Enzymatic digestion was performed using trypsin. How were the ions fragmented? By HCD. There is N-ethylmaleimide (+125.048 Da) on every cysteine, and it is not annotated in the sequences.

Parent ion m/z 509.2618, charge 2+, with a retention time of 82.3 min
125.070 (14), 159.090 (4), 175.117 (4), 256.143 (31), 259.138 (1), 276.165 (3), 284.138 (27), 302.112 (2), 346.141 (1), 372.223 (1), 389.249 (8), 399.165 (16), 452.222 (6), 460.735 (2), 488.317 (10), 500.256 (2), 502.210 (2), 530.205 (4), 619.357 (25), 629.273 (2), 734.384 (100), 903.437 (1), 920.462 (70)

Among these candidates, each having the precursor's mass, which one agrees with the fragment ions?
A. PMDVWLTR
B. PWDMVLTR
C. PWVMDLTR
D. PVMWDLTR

B, PWDMVLTR.

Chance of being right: 99%
Fragment ions:
m/z 175.117: y1
m/z 276.165: y2
m/z 389.249: y3
m/z 488.317: y4
m/z 619.357: y5
m/z 734.384: y6
m/z 920.462: y7
m/z 460.735: y7++
m/z 284.138: b2
m/z 399.165: b3
m/z 530.205: b4
m/z 629.273: b5
m/z 259.138: y2-NH3
m/z 372.223: y3-NH3
m/z 903.437: y7-NH3
m/z 452.222: y7-NH3++
m/z 256.143: a2
m/z 502.210: a4
m/z 500.256: p-H2O++
m/z 302.112: internal WD
m/z 346.141: internal DMV
m/z 159.090: imm(W)